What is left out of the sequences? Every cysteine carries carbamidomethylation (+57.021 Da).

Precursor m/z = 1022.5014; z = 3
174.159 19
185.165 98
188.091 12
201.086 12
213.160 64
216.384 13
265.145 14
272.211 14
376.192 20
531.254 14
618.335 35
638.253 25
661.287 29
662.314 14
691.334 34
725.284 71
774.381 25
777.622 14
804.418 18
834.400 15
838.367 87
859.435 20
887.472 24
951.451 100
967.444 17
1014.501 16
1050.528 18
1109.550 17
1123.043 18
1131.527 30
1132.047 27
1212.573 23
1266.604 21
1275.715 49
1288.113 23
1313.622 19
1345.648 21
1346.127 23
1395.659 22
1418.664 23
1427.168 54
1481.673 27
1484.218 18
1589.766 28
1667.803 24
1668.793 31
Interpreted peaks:
- a2, 185.165
- internal AE, 201.086
- b2, 213.160
- y3, 376.192
- y5, 638.253
- y6-64, 661.287
- b6, 691.334
- y6, 725.284
- b7, 804.418
- y7, 838.367
- y8, 951.451
- y17^2+, 967.444
- y9, 1050.528
- y20-17^2+, 1123.043
- y20^2+, 1131.527
- y11, 1266.604
- b23^2+, 1288.113
- b24^2+, 1345.648
- y25-17^2+, 1418.664
- y25^2+, 1427.168
- b15-17, 1667.803
- y15, 1668.793
Peptide call: VLYDAEISQIHQSVTDTN(deam)VILSM(ox)DNSR
How sure: 50%
Next best: VLYDAEISQIHQ(deam)SVTDTNVILSM(ox)DNSR (35%)
From protein: Keratin, type II cytoskeletal 2 epidermal (KRT2, P35908)

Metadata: Material from Nicotiana benthamiana was analysed. The digestion used trypsin. Acquisition: HCD on Q Exactive.